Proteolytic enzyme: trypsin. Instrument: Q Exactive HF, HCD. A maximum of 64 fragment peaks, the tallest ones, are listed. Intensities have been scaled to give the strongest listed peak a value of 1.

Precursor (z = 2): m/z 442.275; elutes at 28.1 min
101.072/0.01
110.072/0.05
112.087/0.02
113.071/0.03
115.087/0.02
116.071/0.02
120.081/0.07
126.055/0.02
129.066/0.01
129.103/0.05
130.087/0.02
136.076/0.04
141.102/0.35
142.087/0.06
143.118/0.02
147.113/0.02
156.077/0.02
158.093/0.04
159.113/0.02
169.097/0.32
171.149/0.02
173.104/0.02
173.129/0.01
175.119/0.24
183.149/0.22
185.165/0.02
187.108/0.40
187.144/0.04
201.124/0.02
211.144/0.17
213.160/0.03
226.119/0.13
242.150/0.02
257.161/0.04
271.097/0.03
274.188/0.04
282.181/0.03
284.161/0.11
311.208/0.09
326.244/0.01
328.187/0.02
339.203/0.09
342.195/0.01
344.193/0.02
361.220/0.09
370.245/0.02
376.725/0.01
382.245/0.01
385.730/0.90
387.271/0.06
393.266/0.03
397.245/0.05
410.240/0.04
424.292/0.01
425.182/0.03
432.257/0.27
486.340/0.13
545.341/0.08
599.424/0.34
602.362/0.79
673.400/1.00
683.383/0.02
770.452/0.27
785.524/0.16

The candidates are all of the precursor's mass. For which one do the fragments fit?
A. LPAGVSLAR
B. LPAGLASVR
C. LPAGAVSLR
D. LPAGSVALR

Choice B (LPAGLASVR).

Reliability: 0.99
Labelled peaks: 101.072 (AG-CO internal), 112.087 (R-NH3 immonium), 129.066 (AG internal), 141.102 (PA-CO internal), 158.093 (y1-NH3), 159.113 (SV-CO internal), 169.097 (PA internal), 175.119 (y1), 183.149 (a2), 187.108 (SV internal), 211.144 (b2), 226.119 (PAG internal), 242.150 (AGL internal), 257.161 (y2-NH3), 274.188 (y2), 282.181 (b3), 311.208 (a4), 339.203 (b4), 344.193 (y3-NH3), 361.220 (y3), 376.725 (y8-H2O(2+)), 385.730 (y8(2+)), 410.240 (PAGLA internal), 432.257 (y4), 545.341 (y5), 602.362 (y6), 673.400 (y7), 770.452 (y8)